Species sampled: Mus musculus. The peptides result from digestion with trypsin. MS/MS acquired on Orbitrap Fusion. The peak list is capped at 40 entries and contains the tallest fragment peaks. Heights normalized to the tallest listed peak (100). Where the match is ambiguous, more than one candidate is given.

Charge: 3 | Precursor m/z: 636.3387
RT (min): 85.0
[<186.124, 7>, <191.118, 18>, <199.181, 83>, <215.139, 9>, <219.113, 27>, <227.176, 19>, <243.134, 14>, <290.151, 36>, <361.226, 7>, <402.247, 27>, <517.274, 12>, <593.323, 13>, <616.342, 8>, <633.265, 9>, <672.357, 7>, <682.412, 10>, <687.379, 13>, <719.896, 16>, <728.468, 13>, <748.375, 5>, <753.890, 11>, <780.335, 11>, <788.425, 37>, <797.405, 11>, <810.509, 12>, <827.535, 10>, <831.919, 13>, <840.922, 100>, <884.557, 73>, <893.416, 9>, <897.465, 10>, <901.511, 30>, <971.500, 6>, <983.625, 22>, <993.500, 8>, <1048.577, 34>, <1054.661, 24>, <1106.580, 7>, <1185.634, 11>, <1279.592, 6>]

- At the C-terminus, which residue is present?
  R, arginine.

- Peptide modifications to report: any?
  None to report.

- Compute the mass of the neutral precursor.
  1905.994 Da, found by subtracting 1.00728 from the m/z and multiplying the difference by 3.

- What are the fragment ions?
  402.247 = y(4); 517.274 = y(5); 616.342 = y(6); 687.379 = y(7); 788.425 = y(8); 901.511 = y(9); 1048.577 = y(10); 1185.634 = y(11); 593.323 = y(11) 2+; 672.357 = y(13) 2+; 753.890 = y(14) 2+; 797.405 = y(15) 2+; 840.922 = y(16) 2+; 897.465 = y(17) 2+; 227.176 = b(2); 831.919 = y(16)-H2O 2+; 199.181 = a(2); 215.139 = int(IT)

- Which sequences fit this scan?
  LISSYGTHFITAVDLGGR - 0.99

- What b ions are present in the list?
  b2.